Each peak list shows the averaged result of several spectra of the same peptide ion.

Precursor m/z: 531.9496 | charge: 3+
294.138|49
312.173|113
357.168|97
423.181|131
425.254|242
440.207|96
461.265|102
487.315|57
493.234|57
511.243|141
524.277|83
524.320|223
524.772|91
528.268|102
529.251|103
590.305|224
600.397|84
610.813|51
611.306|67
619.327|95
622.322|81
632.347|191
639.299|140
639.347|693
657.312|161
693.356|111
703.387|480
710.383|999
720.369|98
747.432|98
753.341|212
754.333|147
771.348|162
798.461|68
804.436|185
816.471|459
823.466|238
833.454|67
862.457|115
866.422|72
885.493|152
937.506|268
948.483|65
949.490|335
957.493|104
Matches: {"QEVTAQNLADVIHR": "secure"}
Modifications: none
Matched intensity: 59%
Order not fixed by the main ion series: Q1-V3, T4-A5, H13-R14
Assigned peaks:
m/z 710.383: y6
m/z 639.347: y5
m/z 937.506: y8
m/z 425.254: y3
m/z 823.466: y7
m/z 524.320: y4
m/z 753.341: b7-H2O
m/z 771.348: b7
m/z 657.312: b6
m/z 754.333: b7-NH3
m/z 511.243: b5-H2O
m/z 639.299: b6-H2O
m/z 312.173: y2
m/z 693.356: y6-NH3
m/z 529.251: b5
m/z 357.168: b3
m/z 440.207: b4-H2O
m/z 619.327: y11++
m/z 524.772: y9-NH3++
m/z 524.277: y9-H2O++
m/z 622.322: y5-NH3
m/z 866.422: b8-H2O
m/z 611.306: y11-NH3++ isotope
m/z 610.813: y11-NH3++

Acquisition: Sample source (organism): Zea mays. Fragmentation = CID.